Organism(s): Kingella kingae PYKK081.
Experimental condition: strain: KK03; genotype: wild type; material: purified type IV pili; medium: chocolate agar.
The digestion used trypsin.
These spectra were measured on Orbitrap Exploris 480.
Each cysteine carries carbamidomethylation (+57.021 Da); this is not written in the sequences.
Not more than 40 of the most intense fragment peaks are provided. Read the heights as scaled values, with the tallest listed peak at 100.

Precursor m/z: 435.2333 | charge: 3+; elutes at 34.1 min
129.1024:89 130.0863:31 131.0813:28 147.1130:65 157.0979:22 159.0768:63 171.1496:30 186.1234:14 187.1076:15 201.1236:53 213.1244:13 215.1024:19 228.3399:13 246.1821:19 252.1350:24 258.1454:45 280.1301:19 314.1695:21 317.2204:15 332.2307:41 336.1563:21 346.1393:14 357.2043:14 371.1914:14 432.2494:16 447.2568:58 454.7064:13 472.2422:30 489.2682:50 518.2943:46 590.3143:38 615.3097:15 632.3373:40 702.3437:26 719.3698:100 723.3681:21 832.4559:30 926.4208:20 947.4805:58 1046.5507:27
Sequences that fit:
- TGVVDISNAN(+0.98)GKK (secure, 99%)
PTMs: deamidation on N10 | Calculated mass: 1302.6779 Da | Intensity explained: 74% | Bond coverage: 10 of 12 | Order taken from the database: T1-G2, G11-K12
Peak identities:
129.1024 89 y1-18
130.0863 31 y1-17
131.0813 28 a2
147.1130 65 y1
157.0979 22 internal GV
159.0768 63 b2
171.1496 30 none
186.1234 14 internal GK
187.1076 15 internal VD-28
201.1236 53 internal IS
213.1244 13 none
215.1024 19 internal VD
228.3399 13 none
246.1821 19 none
252.1350 24 none
258.1454 45 b3
280.1301 19 none
314.1695 21 internal VVD
317.2204 15 none
332.2307 41 y3
336.1563 21 none
346.1393 14 none
357.2043 14 none
371.1914 14 internal GVVD
432.2494 16 none
447.2568 58 y4
454.7064 13 none
472.2422 30 b5
489.2682 50 none
518.2943 46 y5
590.3143 38 none
615.3097 15 y6-17
632.3373 40 y6
702.3437 26 y7-17
719.3698 100 y7
723.3681 21 none
832.4559 30 y8
926.4208 20 none
947.4805 58 y9
1046.5507 27 y10